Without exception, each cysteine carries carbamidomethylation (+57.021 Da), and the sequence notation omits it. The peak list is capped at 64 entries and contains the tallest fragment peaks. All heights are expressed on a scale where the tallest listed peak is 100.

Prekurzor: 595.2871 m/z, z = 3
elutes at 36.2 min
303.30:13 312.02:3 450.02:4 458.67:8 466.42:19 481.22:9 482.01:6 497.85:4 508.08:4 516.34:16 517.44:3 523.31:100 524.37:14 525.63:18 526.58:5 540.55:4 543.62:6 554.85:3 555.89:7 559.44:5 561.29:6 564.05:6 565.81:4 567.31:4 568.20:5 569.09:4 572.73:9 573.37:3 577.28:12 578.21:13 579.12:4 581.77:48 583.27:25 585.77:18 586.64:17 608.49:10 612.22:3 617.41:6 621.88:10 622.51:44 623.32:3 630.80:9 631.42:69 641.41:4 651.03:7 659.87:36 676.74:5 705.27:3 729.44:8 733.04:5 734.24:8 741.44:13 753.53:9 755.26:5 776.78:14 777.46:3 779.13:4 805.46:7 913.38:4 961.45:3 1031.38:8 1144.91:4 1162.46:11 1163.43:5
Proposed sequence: QVVSM(ox)LNQDMVGYAGR
Reliability: 0.99
Chemical formula: C74H122N22O25S2
Matched intensity: 61%
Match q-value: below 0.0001
Precursor neutral mass: 1782.839 Da
Order not fixed by the main ion series: Q1-V2, S4-M5, N7-D9
Peak labels:
y5	523.31
b11(2+)	631.42
b10(2+)	581.77
y6	622.51
b12(2+)	659.87
y4	466.42
b9(2+)	516.34
b14(2+)	776.78
y5 iso1	524.37
y3	303.30
b13(2+)	741.44
b10	1162.46
y7	753.53
b9	1031.38
y13(2+)	729.44
y10(2+)	555.89
b15(2+)	805.46
b5	561.29
b10 iso1	1163.43
y14(2+)	779.13
y6 iso1	623.32

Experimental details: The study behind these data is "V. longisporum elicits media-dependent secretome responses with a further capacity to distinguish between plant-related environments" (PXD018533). Sample source (organism): Verticillium longisporum. Experimental condition: strain: Vl43; material: culture supernatant (exoproteome); medium: simulated xylem medium; time: 4 days in test medium after 4 days pre-culture. For digestion, trypsin was used. How were the spectra acquired? On LTQ Orbitrap Velos, using CID. Fragment m/z values are accurate only to about 0.5.